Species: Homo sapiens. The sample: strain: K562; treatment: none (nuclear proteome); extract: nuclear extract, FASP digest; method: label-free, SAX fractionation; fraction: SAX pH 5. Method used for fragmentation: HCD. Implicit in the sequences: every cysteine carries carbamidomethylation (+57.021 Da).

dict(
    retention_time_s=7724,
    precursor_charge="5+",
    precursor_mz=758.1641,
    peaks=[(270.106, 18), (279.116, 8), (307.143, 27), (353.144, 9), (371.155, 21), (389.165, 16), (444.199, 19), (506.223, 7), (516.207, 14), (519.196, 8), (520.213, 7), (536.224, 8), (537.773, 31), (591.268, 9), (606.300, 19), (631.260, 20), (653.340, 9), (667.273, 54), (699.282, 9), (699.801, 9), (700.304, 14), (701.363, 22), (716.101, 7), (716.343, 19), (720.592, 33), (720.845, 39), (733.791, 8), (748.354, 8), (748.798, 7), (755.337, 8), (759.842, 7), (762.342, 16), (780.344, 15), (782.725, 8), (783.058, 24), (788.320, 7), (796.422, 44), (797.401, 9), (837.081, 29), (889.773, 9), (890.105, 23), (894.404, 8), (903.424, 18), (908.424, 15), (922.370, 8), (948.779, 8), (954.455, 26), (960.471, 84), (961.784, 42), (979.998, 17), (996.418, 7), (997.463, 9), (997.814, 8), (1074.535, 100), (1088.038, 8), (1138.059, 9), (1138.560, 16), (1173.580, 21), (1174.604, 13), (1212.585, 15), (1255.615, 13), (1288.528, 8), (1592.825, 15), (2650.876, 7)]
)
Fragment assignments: 307.14 [y2 +CK], 444.20 [y3 +H], 591.27 [y4 +F], 1074.54 [y9], 537.77 [y9^2+], 606.30 [y10^2+ +H], 796.42 [y14^2+], 653.34 [y17^3+ +THQ], 1138.06 [y20^2+ +TTD], 1173.58 [y21^2+ +A], 782.73 [y21^3+], 837.08 [y22^3+ +Y], 889.77 [y24^3+ +GT], 960.47 [y26^3+ +PD], 279.12 [b2 +FM], 667.27 [b6], 780.34 [b7 +L], 908.42 [b8 +Q], 520.21 [b5-18], 762.34 [b7-18], 270.11 [PDG internal], 371.16 [PDGT internal], 389.17 [STAE internal], 890.11 [y24^3+ isotope], 1138.56 [y20^2+ isotope]
Candidates, best first:
1) FMSTAELQPDGTYATTDTHQPVAIHPSSVLFHCK, 0.90
Modifications: only the fixed ones; Calculated mass: 3785.7818 Da; Precursor mass error: +0.6 ppm; Explained intensity: 54%; Protein: ATP-dependent RNA helicase DHX33 (DHX33, Q9H6R0); Protein positions: 629-662; Precursor neutral mass: 3785.784 Da